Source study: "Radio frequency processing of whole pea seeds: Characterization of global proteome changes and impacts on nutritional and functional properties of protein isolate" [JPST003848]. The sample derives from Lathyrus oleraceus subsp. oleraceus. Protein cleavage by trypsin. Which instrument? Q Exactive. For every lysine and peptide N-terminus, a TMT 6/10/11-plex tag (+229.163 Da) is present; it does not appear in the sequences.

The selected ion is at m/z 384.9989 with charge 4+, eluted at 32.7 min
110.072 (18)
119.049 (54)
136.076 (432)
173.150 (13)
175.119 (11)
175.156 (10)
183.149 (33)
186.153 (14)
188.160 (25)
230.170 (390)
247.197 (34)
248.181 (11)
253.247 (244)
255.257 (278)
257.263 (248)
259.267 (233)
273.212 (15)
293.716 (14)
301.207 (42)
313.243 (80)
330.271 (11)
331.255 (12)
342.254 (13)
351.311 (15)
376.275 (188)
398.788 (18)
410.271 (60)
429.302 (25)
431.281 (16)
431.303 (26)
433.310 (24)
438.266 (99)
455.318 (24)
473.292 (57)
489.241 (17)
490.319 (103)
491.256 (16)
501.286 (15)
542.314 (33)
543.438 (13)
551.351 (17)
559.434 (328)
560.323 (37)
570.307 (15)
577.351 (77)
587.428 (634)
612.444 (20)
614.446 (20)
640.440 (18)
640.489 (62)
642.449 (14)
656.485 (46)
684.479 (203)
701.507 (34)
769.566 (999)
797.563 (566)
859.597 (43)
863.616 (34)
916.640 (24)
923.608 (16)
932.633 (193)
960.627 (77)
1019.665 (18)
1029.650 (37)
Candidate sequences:
  KPIYSNK, 99%
Error: +1.4 ppm
Intensity explained: 67%
Bond coverage: 6 of 6
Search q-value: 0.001
Labelled peaks: Imm-Y 136.076, intact tag 230.170, y1 376.275, y2-NH3 473.292, y2 490.319, a1 559.434, y3-NH3 560.323, y3 577.351, b1 587.428, a2 656.485, b2 684.479, a3 769.566, b3 797.563, a4 932.633, b4 960.627, b5-H2O 1029.650